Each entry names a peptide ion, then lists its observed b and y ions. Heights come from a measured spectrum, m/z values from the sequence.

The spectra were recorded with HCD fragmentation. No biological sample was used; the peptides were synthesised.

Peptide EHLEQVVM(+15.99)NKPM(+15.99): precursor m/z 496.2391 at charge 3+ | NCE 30
| 166.053 | 20 | "y1"
| 263.106 | 360 | "y2"
| 267.109 | 200 | "b2"
| 319.151 | 140 | "b5++"
| 326.643 | 100 | "y5++"
| 368.685 | 40 | "b6++"
| 376.177 | 170 | "y6++"
| 380.193 | 170 | "b3"
| 391.201 | 130 | "y3"
| 425.712 | 20 | "y7++"
| 505.244 | 360 | "y4"
| 509.235 | 240 | "b4"
| 637.294 | 999 | "b5"
| 652.279 | 979 | "y5"
| 736.362 | 759 | "b6"
| 751.348 | 310 | "y6"
| 835.431 | 60 | "b7"
| 850.416 | 30 | "y7"

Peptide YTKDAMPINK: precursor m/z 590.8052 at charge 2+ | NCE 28
| 147.113 | 280 | "y1"
| 261.156 | 490 | "y2"
| 265.118 | 180 | "b2"
| 374.240 | 50 | "y3"
| 404.189 | 70 | "b7++"
| 458.750 | 999 | "y8++"
| 471.293 | 619 | "y4"
| 508.240 | 160 | "b4"
| 509.273 | 420 | "y9++"
| 579.277 | 120 | "b5"
| 602.333 | 180 | "y5"
| 673.370 | 300 | "y6"
| 710.318 | 420 | "b6"
| 788.397 | 859 | "y7"
| 916.492 | 619 | "y8"
| 920.455 | 280 | "b8"
| 1034.498 | 70 | "b9"

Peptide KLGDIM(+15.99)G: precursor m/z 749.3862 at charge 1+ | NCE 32
| 223.075 | 669 | "y2"
| 242.186 | 120 | "b2"
| 299.208 | 110 | "b3"
| 336.159 | 250 | "y3"
| 414.235 | 999 | "b4"
| 508.207 | 120 | "y5"
| 527.319 | 919 | "b5"
| 621.291 | 190 | "y6"
| 674.354 | 100 | "b6"

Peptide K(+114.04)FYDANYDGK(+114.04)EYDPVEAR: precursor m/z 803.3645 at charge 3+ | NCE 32
| 175.119 | 110 | "y1"
| 246.156 | 130 | "y2"
| 375.199 | 50 | "y3"
| 390.214 | 60 | "b2"
| 553.277 | 80 | "b3"
| 571.320 | 999 | "y5"
| 668.304 | 60 | "b4"
| 686.347 | 160 | "y6"
| 739.341 | 80 | "b5"
| 849.410 | 330 | "y7"
| 853.384 | 70 | "b6"
| 978.453 | 340 | "y8"
| 1017.447 | 30 | "b15++"
| 1131.474 | 60 | "b8"
| 1188.496 | 50 | "b9"
| 1220.591 | 40 | "y9"
| 1277.612 | 80 | "y10"
| 1392.639 | 80 | "y11"

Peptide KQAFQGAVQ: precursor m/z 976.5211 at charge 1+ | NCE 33
| 147.076 | 220 | "y1"
| 246.145 | 150 | "y2"
| 257.161 | 220 | "b2"
| 317.182 | 30 | "y3"
| 328.198 | 270 | "b3"
| 374.203 | 80 | "y4"
| 502.262 | 180 | "y5"
| 603.325 | 450 | "b5"
| 649.330 | 120 | "y6"
| 660.346 | 190 | "b6"
| 720.367 | 40 | "y7"
| 731.383 | 799 | "b7"
| 830.452 | 999 | "b8"

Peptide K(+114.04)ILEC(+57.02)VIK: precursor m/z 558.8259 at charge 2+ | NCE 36
| 147.113 | 689 | "y1"
| 260.197 | 330 | "y2"
| 356.229 | 170 | "b2"
| 359.265 | 100 | "y3"
| 469.313 | 110 | "b3"
| 519.296 | 170 | "y4"
| 648.339 | 210 | "y5"
| 758.387 | 130 | "b5"
| 761.423 | 999 | "y6"
| 857.455 | 160 | "b6"
| 874.507 | 330 | "y7"